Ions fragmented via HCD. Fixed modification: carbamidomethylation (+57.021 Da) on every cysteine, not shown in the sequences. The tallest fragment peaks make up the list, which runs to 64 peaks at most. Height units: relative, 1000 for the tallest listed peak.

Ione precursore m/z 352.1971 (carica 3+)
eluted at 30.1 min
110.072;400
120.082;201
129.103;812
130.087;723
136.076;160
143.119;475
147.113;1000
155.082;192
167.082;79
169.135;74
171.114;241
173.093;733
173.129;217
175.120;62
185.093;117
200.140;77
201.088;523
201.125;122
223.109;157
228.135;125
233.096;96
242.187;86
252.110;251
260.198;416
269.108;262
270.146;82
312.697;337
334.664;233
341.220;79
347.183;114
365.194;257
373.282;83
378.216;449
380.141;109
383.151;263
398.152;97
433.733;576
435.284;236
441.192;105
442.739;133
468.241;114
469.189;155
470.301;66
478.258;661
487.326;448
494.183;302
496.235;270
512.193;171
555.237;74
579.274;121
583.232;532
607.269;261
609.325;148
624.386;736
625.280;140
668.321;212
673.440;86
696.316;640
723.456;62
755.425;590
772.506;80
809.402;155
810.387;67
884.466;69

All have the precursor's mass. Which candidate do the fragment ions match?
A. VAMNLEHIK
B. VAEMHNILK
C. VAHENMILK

Candidate B.

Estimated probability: 99%
Peaks accounted for: 147.113: y1, 260.198: y2, 373.282: y3, 487.326: y4, 624.386: y5, 312.697: y5^2, 755.425: y6, 378.216: y6^2, 884.466: y7, 442.739: y7^2, 478.258: y8^2, 171.114: b2, 129.103: y1-18, 130.087: y1-17, 242.187: y2-18, 470.301: y4-17, 433.733: y7-18^2, 143.119: a2, 173.093: internal-AE-28, 200.140: internal-NI-28, 201.088: internal-AE, 228.135: internal-NI, 252.110: internal-HN, 269.108: internal-MH, 341.220: internal-NIL, 365.194: internal-HNI, 380.141: internal-EMH-18, 383.151: internal-MHN, 398.152: internal-EMH, 469.189: internal-AEMH, 496.235: internal-MHNI, 512.193: internal-EMHN, 110.072: H immonium